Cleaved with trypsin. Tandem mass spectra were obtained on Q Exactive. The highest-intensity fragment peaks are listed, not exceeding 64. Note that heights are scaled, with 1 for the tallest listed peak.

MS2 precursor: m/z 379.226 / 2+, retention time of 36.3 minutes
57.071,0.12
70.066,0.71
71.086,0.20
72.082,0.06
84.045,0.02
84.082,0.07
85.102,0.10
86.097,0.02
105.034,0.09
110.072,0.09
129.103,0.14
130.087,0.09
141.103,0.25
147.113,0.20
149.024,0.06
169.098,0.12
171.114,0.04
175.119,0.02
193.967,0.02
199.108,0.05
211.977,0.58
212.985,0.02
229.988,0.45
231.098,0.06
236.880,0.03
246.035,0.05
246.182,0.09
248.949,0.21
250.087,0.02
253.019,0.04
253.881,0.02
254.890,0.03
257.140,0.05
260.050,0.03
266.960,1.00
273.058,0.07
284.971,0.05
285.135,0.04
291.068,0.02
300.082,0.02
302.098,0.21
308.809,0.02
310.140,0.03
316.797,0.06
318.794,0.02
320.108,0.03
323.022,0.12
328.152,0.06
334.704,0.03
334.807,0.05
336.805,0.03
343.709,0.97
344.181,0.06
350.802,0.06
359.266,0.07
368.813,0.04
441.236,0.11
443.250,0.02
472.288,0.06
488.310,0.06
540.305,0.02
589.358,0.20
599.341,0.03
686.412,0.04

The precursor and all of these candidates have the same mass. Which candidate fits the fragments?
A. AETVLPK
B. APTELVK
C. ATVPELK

Chosen: B (APTELVK). Matched b and y fragment ions: 3 for A, 8 for B and 3 for C.

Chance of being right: 0.99
Fragment assignments: {"imm. P": 70.07, "imm. V": 72.08, "imm. E-H2O": 84.05, "imm. K-NH3": 84.08, "imm. L/I": 86.10, "y1-H2O": 129.10, "y1-NH3": 130.09, "a2": 141.10, "y1": 147.11, "b2": 169.10, "y2": 246.18, "internal PTE-H2O": 310.14, "internal PTE": 328.15, "y6-H2O^2": 334.70, "y6^2": 343.71, "internal TEL": 344.18, "y3": 359.27, "internal PTEL": 441.24, "internal TELV": 443.25, "y4": 488.31, "internal PTELV": 540.31, "y5": 589.36, "y6": 686.41}